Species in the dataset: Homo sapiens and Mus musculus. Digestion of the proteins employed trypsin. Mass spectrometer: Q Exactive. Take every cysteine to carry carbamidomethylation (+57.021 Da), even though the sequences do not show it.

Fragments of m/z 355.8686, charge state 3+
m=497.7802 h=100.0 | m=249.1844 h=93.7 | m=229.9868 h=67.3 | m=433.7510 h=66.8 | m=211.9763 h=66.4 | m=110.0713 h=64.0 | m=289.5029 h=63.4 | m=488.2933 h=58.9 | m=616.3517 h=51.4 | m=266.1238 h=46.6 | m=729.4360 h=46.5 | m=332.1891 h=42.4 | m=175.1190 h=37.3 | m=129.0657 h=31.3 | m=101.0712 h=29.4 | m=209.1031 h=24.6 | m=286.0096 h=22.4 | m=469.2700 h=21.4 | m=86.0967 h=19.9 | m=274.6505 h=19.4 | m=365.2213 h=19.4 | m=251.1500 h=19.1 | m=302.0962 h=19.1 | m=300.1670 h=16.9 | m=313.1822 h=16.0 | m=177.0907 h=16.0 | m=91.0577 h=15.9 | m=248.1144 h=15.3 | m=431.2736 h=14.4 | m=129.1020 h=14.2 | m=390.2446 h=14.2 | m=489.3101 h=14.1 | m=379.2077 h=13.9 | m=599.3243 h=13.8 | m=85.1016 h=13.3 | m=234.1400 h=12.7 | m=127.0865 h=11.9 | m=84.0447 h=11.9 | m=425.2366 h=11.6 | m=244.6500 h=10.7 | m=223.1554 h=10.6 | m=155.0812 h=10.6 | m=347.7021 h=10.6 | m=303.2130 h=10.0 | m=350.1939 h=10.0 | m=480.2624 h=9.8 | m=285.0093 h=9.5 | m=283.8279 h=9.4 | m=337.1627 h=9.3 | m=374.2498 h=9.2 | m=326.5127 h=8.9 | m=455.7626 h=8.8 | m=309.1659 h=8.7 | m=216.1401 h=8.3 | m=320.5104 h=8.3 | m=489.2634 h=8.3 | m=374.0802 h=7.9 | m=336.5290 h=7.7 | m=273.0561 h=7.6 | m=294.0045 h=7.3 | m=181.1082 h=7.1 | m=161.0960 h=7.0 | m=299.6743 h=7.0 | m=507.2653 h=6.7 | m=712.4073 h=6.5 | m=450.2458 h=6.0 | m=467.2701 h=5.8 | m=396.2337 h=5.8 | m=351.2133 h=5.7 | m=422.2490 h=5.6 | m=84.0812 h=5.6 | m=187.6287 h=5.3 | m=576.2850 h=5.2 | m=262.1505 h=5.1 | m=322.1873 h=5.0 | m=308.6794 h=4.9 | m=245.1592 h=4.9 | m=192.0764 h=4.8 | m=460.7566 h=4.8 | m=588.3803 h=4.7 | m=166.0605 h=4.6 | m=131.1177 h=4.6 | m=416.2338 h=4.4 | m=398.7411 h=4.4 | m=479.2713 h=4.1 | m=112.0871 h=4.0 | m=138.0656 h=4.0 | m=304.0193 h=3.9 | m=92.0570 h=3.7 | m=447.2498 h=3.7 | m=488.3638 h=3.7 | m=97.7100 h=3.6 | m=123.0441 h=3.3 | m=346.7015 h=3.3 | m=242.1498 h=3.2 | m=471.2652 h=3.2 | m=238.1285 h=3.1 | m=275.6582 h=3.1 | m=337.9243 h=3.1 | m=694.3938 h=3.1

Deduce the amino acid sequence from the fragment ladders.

The precursor ion at m/z 355.8686 carries charge 3+, so its neutral mass is 1064.584 Da.

We read the y series from the C-terminus, starting from water plus a proton (19.018):
y1 175.1190: +156.1012 = R
y2 303.2130: +128.0940 = K
y3 374.2498: +71.0368 = A
y4 431.2736: +57.0238 = G
y5 488.2933: +57.0197 = G
y6 616.3517: +128.0584 = Q
y7 729.4360: +113.0843 = L/I
MH+ - last y ion: 336.16 = a stretch that the mass alone does not identify

From the N-terminus, the b series, with one proton (1.007) as its origin:
b? 129.0657: +128.0584 = a mass that would fit Q, or A + G
b? 337.1627: +208.0970 = a mass that would fit A + H
b? 450.2458: +113.0831 = L/I

From these steps alone: [gap 128.0584][gap 208.0970]LQGGAKR. Read L as L or I.

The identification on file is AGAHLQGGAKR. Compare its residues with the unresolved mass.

128.0584 = AG (calculated 128.059)
208.0970 = AH (calculated 208.096)
Whole peptide: calculated 1064.584 Da, measured 1064.584.

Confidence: 0.99
Peak labels: 84.0447 is immonium Q-NH3; 84.0812 is immonium K-NH3; 86.0967 is immonium L/I; 101.0712 is a2; 110.0713 is immonium H; 112.0871 is immonium R-NH3; 129.0657 is b2; 175.1190 is y1; 181.1082 is int. AH-CO; 187.6287 is y3(2+); 209.1031 is int. AH; 216.1401 is y4(2+); 223.1554 is int. HL-CO; 242.1498 is int. LQ; 244.6500 is y5(2+); 251.1500 is int. HL; 266.1238 is int. GAH; 289.5029 is y8(3+); 300.1670 is y6-NH3(2+); 303.2130 is y2; 308.6794 is y6(2+); 309.1659 is a4; 313.1822 is y9(3+); 322.1873 is int. AHL; 332.1891 is y10(3+); 337.1627 is b4; 350.1939 is precursor-NH3(3+); 365.2213 is y7(2+); 374.2498 is y3; 379.2077 is int. HLQ; 422.2490 is a5; 425.2366 is y8-NH3(2+); 431.2736 is y4; 433.7510 is y8(2+); 450.2458 is b5; 460.7566 is y9-NH3(2+); 469.2700 is y9(2+); 471.2652 is y5-NH3; 488.2933 is y5; 489.2634 is y10-NH3(2+); 497.7802 is y10(2+); 599.3243 is y6-NH3; 616.3517 is y6; 712.4073 is y7-NH3; 729.4360 is y7
Probably co-isolated: GPNHAVVSRK [z=3] - 155.0812 is b2; 390.2446 is y3; 489.3101 is y4; 576.2850 is b6; 588.3803 is y5